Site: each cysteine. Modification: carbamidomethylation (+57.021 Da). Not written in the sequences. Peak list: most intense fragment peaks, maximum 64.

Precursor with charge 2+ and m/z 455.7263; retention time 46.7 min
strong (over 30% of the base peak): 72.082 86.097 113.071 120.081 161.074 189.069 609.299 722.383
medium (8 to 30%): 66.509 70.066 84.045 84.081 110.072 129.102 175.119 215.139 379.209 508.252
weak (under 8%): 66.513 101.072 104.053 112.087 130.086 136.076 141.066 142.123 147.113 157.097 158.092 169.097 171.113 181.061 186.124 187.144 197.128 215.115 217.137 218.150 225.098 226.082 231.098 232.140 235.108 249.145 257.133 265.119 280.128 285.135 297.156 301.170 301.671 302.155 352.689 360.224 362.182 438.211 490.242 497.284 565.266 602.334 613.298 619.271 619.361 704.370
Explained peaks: {"84.045": "immonium E-H2O", "86.097": "immonium L/I", "104.053": "immonium M", "112.087": "immonium R-NH3", "120.081": "immonium F", "158.092": "y1-NH3", "161.074": "a2", "175.119": "y1", "187.144": "int. LT-CO", "189.069": "b2", "197.128": "int. LT-H2O", "215.115": "y2-NH3", "215.139": "int. LT", "231.098": "int. TE", "232.140": "y2", "302.155": "b3", "352.689": "y6-H2O(2+)", "362.182": "y3-NH3", "379.209": "y3", "490.242": "y4-H2O", "508.252": "y4", "609.299": "y5", "704.370": "y6-H2O", "722.383": "y6"}
Peptide candidates:
#1 GMLTEFGR: very high
Share of listed intensity explained: 60%
Backbone bonds with an ion: 6 of 7
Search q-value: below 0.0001
Protein match: Dipeptidyl-peptidase (MXAN_3774, Q1D5W7)
Residues: 299-306
Organism: Myxococcus xanthus
Observed mass: 909.438 Da

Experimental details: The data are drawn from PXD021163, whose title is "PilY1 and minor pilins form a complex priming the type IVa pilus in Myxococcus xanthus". Taxon: Myxococcus xanthus DK 1622. Experimental condition: strain: DK1622 derivative. Protein digestion was performed with trypsin. Measured on Q Exactive.